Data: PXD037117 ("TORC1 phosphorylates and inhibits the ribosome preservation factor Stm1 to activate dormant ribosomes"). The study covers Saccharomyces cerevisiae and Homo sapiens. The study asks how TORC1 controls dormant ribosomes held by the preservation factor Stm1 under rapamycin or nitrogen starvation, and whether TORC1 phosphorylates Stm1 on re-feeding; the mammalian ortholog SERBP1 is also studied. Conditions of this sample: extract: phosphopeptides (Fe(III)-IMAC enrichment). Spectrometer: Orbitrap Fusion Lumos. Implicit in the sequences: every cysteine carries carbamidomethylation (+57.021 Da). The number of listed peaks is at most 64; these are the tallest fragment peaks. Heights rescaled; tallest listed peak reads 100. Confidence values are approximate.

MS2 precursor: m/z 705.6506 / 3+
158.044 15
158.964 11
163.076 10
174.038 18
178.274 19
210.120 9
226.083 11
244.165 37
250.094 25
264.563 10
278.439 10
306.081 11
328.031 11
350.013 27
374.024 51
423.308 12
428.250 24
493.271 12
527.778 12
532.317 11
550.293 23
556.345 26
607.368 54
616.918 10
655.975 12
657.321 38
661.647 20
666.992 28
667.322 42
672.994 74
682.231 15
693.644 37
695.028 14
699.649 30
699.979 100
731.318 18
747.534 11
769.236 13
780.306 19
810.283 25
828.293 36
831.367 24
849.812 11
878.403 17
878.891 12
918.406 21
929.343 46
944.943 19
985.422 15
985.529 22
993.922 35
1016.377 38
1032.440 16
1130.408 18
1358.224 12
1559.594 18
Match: not identified